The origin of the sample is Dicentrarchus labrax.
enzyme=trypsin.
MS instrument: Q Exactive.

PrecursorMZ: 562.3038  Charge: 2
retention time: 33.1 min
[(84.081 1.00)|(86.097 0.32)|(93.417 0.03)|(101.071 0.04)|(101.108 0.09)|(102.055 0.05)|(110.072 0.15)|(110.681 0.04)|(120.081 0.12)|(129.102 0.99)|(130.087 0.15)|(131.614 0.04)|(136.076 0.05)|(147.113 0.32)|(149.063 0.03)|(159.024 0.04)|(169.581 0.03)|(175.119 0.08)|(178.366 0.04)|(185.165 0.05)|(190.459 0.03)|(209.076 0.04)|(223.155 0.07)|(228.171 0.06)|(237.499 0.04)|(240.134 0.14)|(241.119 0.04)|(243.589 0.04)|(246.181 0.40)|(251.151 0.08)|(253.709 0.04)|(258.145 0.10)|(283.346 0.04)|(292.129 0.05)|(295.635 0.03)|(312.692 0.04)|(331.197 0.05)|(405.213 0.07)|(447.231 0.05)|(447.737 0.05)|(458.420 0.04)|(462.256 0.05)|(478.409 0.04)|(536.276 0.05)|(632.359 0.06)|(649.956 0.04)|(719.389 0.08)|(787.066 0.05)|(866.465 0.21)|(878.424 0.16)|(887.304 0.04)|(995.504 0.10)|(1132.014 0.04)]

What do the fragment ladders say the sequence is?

Precursor neutral mass is 1122.593 Da (m/z 562.3038, charge state 2+).

y fragments, read from the C-terminus, starting with one water and one proton (19.018):
y1 147.113: +128.095 = K
y2 246.181: +99.068 = V
y4 462.256: +216.075 = a gap that fits D + T, or E + S (order open)
y6 632.359: +170.103 = a gap that fits A + V, or G + L/I (order open)
y7 719.389: +87.030 = S
y8 866.465: +147.076 = F
y9 995.504: +129.039 = E
Difference between MH+ and the last y ion: 128.10 = K

b-ion ladder, read starting at the N-terminus, from a single proton (1.007):
b2 258.145: +257.138 = a gap that fits E + K, or R + T (order open)
b3 405.213: +147.068 = F
b ion 878.424: +473.211 = a gap that this step does not resolve
MH+ minus water minus the last b ion: 227.17 = a gap that fits K + V (order open)

These steps get as far as KEFS[170.103][216.075]VK, leaving the gaps open.

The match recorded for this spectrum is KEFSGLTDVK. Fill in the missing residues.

The gap of 170.103 is GL, calculated 170.106.
The gap of 216.075 is TD, calculated 216.075.
The whole peptide comes to 1122.592 Da, against 1122.593 measured.

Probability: 0.99
Assignments: Imm-K-NH3 84.081; y1-H2O 129.102; y2 246.181; y1 147.113; Imm-L/I 86.097; y8 866.465; b8 878.424; y1-NH3 130.087; b2-H2O 240.134; Imm-F 120.081; y9 995.504; b2 258.145; a1 101.108; y7 719.389; b3 405.213; y2-H2O 228.171; y6 632.359; Imm-E 102.055; y4 462.256; internal FSG 292.129; b2-NH3 241.119